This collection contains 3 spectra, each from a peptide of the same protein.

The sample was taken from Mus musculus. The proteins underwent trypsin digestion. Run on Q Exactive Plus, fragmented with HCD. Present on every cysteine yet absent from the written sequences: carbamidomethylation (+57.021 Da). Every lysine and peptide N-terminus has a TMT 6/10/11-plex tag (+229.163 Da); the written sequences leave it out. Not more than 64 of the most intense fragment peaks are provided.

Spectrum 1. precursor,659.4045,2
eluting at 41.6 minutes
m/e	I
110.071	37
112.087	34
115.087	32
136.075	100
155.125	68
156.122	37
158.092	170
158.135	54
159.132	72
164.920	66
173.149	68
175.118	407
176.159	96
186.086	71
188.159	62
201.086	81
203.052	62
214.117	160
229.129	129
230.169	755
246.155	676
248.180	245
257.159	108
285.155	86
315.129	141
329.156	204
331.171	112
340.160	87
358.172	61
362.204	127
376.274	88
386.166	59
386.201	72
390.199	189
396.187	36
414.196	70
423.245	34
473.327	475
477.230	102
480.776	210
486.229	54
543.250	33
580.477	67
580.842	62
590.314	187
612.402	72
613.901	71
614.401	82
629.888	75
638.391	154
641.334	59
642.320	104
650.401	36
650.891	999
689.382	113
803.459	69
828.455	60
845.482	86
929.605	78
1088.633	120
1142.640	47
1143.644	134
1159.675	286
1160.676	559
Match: CSLVRPK (0.99)
Annotation:
650.89: precursor-NH3^2
230.17: tag ion
473.33: y2
390.20: b1
590.31: b3
362.20: a1
689.38: b4
477.23: b2
376.27: y1
845.48: b5
612.40: y3-NH3
828.46: b5-NH3
650.40: precursor-H2O^2
112.09: imm. R-NH3
423.25: b5^2

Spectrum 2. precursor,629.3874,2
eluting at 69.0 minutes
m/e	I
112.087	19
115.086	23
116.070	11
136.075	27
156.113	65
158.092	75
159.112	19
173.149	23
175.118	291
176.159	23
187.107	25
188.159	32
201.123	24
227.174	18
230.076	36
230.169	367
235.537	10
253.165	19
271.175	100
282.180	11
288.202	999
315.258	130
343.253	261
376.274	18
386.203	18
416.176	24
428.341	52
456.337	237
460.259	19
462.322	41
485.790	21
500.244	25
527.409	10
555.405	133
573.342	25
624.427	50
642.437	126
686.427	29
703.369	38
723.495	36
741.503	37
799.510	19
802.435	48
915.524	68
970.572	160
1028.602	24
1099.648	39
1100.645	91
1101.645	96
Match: LIVSVNDLR (0.99)
Annotation:
288.20: y2
230.17: tag ion
175.12: y1
343.25: b1
456.34: b2
970.57: b7
555.41: b3
315.26: a1
642.44: b4
271.18: y2-NH3
158.09: y1-NH3
915.52: y8
428.34: a2
624.43: b4-H2O
802.44: y7
703.37: y6
741.50: b5
723.50: b5-H2O
230.08: int ND
187.11: int VS
500.24: y4-NH3
416.18: int SVND
159.11: int VS-CO
112.09: imm. R-NH3
386.20: y3-NH3
527.41: a3

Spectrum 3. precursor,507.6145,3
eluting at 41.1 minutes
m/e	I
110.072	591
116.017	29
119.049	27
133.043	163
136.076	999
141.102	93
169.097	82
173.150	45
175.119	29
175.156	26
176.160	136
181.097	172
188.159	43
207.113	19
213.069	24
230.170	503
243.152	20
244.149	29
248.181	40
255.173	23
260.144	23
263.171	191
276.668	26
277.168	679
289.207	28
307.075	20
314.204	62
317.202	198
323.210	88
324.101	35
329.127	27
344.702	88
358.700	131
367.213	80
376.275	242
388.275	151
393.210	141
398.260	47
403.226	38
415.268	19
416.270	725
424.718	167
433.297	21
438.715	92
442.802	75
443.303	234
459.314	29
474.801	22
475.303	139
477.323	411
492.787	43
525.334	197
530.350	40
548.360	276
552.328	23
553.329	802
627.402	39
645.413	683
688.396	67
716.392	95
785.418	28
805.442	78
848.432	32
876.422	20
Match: SVHYCPATK (0.99)
Annotation:
136.08: imm. Y
553.33: b3
416.27: b2
645.41: y4
277.17: b3^2
110.07: imm. H
230.17: tag ion
477.32: y2
548.36: y3
376.28: y1
317.20: b1
525.33: a3
133.04: imm. C(cam)
388.28: a2
358.70: b4^2
716.39: b4
141.10: int PA-CO
438.72: b5^2
323.21: y4^2
169.10: int PA
805.44: y5
688.40: a4
314.20: y4-H2O^2
398.26: b2-H2O
530.35: y3-H2O
627.40: y4-H2O
403.23: y5^2
324.10: int YC
848.43: a5
459.31: y2-H2O
289.21: a1
329.13: int CPA
876.42: b5

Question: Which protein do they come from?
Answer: DNA replication licensing factor MCM3 (Mcm3, P25206).

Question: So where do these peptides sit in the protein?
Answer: LIVSVNDLR (47-55), CSLVRPK (134-140), SVHYCPATK (144-152).

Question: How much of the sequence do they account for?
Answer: The covered part amounts to 25 of 812 residues (3%).